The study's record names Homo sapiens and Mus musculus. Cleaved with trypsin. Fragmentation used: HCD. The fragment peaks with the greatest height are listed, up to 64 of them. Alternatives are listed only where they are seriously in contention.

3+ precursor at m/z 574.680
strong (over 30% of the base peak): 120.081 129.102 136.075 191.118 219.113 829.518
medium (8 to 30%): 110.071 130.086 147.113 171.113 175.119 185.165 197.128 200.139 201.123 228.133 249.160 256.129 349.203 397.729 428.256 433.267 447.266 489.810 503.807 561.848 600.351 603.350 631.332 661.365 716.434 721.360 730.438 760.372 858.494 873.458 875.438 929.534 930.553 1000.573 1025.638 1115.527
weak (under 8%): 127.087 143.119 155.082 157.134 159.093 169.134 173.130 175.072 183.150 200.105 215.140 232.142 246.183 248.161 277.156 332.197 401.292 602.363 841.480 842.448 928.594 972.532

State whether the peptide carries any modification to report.
No modification to report.

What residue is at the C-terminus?
It is arginine (R).

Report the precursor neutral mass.
From (m/z − 1.00728) × 3 we get 1721.018 Da.

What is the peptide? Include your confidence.
ERVSKPPVIISDLIR
Estimated confidence: firm, 99%

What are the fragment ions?
175.12 y1; 349.20 b6(2+); 397.73 b7(2+); 401.29 y3; 447.27 b8(2+); 503.81 b9(2+); 561.85 y10(2+); 600.35 b5; 603.35 y5; 661.37 b12(2+); 716.43 y6; 829.52 y7; 928.59 y8; 1025.64 y9

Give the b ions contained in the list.
b5, b6, b7, b8, b9 and b12.

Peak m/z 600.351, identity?
The peak at m/z 600.351 comes from b5, that is, the first 5 residues (ERVSK), charge 1+.

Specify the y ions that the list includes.
y1, y3, y5, y6, y7, y8, y9 and y10.